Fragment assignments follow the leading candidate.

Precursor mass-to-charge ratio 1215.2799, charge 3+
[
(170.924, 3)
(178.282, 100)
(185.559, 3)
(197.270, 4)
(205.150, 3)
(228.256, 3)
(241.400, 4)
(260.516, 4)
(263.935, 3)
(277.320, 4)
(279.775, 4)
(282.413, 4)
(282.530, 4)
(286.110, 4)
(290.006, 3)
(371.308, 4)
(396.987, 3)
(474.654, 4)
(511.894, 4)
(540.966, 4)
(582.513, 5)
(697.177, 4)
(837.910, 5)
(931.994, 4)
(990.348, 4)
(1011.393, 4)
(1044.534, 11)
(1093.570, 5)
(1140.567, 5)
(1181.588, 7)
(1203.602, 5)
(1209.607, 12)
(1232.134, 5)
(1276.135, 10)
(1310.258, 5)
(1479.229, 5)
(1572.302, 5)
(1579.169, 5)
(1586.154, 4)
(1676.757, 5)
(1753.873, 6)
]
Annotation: 1044.53 y10; 1181.59 y11; 1753.87 y17; 1276.14 y25 2+; 1093.57 b9; 1232.13 b23 2+; 837.91 b15-H2O 2+; 1209.61 precursor-NH3 3+
Ranking: {"KPYTLVNNYGPTENTVVATSAEIHPEEGSLSIGR": 0.60}

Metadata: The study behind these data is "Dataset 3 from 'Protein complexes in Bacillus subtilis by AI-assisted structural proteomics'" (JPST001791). In terms of species, the sample is from Bacillus subtilis subsp. subtilis str. 168. The sample: strain: 168; material: cells, soluble proteome; treatment: in-cell crosslinking with DSSO; extract: crosslinked peptides enriched by cation exchange and size exclusion chromatography. Proteolysis was carried out with trypsin. Note that the instrument was Orbitrap Fusion Lumos.